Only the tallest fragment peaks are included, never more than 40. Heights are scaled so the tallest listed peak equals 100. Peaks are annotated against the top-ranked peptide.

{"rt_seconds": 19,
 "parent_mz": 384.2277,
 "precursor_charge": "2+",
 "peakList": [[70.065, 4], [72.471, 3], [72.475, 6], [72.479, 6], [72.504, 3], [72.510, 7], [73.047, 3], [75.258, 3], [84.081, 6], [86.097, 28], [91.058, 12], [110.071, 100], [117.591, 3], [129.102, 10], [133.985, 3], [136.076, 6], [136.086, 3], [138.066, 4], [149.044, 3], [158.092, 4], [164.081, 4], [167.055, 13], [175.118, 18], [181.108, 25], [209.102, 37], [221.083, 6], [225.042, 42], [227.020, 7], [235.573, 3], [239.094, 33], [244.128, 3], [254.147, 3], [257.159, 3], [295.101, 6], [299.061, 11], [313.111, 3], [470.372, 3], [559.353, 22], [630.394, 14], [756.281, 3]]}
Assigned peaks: 175.118: y1, 559.353: y5, 630.394: y6, 209.102: b2, 158.092: y1-NH3, 257.159: y2-NH3, 181.108: a2, 244.128: int. ATA, 86.097: L/I immonium, 110.071: H immonium
Putative peptide: HATAIVR
How sure: 95%
Alternative assignments: none found
Chemical formula: C33H58N12O9
Share of listed intensity explained: 54%
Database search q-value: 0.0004
Protein's organism: Nitrospira moscoviensis
Measured neutral mass: 766.441 Da
Order taken from the database: T3-V6

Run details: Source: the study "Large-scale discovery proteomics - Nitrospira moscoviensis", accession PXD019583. This sample is of Nitrospira moscoviensis origin. Recorded for this sample: run type: fraction series; strain: M-1; genome: NZ_CP011801.1; material: cells; medium: NOB mineral salts medium with nitrite; setting: membrane bioreactor, steady state; extract: soluble protein fraction, high pH reversed-phase fractionated; fraction: high pH fraction 2. Protein digestion was performed with trypsin. Mass spectrometer: Q Exactive.